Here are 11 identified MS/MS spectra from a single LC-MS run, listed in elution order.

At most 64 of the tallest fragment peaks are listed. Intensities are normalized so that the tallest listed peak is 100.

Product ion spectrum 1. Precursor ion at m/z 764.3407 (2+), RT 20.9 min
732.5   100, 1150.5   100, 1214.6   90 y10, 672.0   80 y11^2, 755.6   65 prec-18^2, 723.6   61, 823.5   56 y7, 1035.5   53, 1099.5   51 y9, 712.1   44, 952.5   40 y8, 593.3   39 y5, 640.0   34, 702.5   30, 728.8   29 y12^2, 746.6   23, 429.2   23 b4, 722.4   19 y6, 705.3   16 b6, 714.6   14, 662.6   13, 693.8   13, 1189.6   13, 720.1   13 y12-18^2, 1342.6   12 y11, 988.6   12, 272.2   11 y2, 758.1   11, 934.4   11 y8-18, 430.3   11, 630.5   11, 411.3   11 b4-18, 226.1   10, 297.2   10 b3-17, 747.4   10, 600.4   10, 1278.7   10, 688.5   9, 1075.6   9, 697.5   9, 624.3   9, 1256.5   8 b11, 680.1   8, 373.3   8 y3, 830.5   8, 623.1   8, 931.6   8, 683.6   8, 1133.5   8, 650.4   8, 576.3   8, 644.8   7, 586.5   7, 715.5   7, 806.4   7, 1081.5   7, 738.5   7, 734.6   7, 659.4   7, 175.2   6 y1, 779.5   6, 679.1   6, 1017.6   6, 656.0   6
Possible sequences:
* ANKDM(ox)ETEYGTPR, 0.99

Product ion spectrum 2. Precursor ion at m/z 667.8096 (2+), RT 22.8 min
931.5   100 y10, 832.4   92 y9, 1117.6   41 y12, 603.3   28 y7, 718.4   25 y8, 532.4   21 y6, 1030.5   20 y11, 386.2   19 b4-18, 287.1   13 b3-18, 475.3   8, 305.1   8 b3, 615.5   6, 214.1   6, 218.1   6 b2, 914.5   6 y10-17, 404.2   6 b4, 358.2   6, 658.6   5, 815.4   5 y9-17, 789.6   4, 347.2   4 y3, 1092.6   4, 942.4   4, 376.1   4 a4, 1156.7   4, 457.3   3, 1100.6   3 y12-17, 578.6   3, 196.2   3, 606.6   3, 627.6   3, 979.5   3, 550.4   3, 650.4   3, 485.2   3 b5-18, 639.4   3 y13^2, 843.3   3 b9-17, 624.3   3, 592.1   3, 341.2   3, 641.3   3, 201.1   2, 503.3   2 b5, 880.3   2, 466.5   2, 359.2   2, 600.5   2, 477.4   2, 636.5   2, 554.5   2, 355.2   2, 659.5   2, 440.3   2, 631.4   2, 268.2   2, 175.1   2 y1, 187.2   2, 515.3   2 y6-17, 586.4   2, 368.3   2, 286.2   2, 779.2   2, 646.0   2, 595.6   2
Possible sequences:
* GC(cam)SVVNDAGGATAR, 0.99

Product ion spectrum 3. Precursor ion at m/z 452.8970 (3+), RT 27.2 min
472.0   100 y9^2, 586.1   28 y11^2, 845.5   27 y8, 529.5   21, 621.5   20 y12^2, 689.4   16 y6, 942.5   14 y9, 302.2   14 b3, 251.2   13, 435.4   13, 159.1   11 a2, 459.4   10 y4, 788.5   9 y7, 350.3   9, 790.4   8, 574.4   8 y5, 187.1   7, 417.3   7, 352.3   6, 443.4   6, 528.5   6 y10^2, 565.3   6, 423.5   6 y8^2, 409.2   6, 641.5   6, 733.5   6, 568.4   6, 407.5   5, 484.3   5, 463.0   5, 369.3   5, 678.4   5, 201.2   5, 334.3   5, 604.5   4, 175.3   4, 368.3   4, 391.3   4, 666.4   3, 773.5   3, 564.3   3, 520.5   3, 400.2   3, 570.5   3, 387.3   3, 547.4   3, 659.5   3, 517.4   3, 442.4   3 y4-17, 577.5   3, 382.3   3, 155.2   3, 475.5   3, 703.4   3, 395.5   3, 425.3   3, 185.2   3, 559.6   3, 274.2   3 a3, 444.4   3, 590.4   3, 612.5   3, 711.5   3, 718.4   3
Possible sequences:
* DADLPGVDDVRGK, 0.99

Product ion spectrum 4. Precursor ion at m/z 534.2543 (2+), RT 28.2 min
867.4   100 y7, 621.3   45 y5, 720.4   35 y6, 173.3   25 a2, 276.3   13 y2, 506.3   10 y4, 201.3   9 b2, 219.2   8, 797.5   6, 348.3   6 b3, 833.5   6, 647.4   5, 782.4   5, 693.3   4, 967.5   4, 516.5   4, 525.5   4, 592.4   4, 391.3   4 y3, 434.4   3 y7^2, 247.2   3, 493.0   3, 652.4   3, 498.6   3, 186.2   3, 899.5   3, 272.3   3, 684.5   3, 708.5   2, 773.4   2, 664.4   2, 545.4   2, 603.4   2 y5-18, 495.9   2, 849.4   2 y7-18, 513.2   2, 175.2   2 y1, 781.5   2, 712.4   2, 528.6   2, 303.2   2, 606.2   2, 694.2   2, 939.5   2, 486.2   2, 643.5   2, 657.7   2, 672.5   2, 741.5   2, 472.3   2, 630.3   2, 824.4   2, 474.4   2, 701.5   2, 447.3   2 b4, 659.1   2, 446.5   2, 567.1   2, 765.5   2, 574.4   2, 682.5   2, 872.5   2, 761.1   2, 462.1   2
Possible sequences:
* SIFVDDDTR, 0.99

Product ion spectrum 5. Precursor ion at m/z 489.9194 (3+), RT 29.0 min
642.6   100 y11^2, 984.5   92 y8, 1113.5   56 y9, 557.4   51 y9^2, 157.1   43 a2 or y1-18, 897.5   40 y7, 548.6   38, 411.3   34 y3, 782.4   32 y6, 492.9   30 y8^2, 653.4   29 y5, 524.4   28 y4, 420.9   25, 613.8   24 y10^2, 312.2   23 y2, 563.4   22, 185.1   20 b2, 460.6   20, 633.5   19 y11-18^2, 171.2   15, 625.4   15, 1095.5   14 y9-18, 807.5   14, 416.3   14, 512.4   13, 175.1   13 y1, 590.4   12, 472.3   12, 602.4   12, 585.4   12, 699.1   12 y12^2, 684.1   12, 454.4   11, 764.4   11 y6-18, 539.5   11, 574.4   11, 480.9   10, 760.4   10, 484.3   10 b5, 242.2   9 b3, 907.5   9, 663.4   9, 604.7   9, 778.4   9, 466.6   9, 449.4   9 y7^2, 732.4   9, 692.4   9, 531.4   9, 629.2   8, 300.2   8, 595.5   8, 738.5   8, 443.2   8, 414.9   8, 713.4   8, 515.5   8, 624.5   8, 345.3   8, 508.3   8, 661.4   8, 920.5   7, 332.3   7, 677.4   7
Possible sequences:
* ALGLESDEEIVHR, 0.99

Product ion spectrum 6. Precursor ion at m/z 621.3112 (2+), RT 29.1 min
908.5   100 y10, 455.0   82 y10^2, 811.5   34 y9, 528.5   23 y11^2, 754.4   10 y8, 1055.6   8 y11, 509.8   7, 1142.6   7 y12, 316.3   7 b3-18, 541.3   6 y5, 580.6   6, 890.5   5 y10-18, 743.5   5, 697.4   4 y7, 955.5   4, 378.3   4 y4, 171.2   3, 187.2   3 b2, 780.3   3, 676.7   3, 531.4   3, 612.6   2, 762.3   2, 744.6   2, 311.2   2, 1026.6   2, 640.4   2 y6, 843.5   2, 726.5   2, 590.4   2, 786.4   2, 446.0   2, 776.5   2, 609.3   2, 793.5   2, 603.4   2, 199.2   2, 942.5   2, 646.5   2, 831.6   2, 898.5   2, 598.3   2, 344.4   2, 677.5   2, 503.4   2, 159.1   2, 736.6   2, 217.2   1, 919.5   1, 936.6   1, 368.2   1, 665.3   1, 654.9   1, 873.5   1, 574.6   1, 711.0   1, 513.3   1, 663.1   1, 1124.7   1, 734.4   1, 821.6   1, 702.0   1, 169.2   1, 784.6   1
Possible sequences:
* VSFPGGGVYSGSK, 0.99

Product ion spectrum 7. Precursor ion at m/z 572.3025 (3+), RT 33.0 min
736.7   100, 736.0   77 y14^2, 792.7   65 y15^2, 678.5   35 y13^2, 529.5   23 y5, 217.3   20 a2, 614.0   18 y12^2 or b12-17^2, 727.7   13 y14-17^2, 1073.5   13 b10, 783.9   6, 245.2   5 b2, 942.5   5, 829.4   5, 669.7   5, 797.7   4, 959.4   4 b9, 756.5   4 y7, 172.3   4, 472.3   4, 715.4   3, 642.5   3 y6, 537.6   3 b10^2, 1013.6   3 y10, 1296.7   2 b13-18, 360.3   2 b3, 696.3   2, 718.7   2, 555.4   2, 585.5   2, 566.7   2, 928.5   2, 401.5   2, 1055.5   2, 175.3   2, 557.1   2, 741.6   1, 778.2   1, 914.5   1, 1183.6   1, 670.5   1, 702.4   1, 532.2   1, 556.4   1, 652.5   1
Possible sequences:
* MLDEGRAGENIGALLR, 0.99

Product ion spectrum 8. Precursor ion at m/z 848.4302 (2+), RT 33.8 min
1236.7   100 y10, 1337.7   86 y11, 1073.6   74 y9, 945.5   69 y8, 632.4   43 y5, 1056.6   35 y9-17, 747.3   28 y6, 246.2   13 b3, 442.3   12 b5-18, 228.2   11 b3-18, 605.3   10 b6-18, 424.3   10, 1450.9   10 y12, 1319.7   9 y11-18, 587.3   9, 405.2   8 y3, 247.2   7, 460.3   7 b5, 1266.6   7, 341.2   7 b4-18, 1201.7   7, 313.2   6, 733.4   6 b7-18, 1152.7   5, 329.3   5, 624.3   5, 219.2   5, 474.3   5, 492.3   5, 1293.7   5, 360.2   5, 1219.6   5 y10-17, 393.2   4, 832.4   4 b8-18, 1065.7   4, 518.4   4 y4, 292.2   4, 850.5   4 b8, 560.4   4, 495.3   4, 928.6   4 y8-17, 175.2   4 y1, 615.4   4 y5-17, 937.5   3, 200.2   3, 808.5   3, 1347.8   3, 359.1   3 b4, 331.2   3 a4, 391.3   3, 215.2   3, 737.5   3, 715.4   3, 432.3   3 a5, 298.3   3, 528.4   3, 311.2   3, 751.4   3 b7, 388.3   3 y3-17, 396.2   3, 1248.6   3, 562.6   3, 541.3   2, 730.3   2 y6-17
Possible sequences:
* SGTLTYQVVDNLTER, 0.99

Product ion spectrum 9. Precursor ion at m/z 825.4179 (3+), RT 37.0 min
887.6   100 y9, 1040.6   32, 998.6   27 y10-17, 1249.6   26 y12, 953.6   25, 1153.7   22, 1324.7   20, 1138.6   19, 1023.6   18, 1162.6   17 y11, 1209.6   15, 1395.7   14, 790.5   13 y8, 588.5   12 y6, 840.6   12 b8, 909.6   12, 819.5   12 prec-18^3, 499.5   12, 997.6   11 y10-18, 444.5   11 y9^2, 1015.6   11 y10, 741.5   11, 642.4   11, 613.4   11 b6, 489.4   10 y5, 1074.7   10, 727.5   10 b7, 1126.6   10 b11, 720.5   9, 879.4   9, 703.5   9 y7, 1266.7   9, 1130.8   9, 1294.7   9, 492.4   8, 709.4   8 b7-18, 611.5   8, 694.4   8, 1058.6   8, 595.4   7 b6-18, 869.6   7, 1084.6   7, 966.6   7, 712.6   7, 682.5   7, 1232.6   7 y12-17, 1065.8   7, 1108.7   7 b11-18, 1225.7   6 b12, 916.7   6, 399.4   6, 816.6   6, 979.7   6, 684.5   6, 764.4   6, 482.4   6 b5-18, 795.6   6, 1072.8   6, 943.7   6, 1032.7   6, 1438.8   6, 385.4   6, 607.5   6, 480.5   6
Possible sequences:
* VETGILNIGDNVSFQPSDVGGEVK, 0.99

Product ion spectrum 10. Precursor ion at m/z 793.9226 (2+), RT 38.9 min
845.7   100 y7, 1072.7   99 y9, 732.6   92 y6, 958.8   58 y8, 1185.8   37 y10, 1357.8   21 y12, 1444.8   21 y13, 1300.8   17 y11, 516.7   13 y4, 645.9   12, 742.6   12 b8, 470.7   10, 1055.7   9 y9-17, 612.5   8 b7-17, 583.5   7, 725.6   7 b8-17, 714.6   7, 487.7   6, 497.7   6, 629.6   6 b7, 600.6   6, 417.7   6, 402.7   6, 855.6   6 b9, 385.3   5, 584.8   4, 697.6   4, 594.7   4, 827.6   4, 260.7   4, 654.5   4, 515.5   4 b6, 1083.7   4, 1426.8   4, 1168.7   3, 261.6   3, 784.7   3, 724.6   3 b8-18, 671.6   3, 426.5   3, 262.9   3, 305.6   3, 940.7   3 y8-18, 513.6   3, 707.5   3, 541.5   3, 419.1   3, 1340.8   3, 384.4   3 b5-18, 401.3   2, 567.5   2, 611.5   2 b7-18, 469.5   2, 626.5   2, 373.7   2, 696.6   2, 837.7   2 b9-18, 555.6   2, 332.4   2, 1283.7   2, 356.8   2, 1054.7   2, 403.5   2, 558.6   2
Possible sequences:
* AASGDLNLISEVIER, 0.99

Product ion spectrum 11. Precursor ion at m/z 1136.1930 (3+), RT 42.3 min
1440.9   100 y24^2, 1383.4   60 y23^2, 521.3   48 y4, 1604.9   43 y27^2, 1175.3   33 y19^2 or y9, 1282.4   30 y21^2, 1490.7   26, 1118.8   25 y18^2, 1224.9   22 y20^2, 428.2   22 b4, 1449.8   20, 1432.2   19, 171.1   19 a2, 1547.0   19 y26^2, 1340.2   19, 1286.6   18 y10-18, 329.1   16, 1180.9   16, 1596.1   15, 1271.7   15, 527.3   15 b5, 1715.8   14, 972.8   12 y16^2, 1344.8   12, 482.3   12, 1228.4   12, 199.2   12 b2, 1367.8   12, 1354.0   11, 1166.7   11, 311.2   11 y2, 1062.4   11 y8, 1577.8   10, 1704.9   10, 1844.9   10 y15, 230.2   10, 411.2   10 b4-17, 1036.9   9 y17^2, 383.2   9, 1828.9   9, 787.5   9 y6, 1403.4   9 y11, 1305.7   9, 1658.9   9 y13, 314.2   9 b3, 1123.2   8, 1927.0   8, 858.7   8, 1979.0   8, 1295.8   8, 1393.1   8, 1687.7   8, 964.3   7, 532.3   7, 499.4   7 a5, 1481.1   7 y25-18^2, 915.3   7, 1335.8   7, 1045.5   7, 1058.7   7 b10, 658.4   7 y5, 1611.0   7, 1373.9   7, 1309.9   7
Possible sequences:
* VVDNVDSDDVIYEVGERVVELC(cam)DEHPLYE, 0.99

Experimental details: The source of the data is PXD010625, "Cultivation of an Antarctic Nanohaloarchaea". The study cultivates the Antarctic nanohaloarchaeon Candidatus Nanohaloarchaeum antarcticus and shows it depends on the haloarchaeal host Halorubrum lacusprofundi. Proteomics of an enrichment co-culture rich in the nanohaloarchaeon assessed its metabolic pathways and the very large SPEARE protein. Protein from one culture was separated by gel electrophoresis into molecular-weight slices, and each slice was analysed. Experimental condition: run type: fraction series; organism: Candidatus Nanohaloarchaeum antarcticus with Halorubrum lacusprofundi (enrichment co-culture); material: cells (whole cell protein extract); extract: SDS-PAGE gel slice, in-gel trypsin digest; fraction: gel slice below 52 kDa. The peptides result from digestion with trypsin. The mass spectrometer was Orbitrap Fusion Lumos. MS2 resolution: low (0.5 m/z tolerance).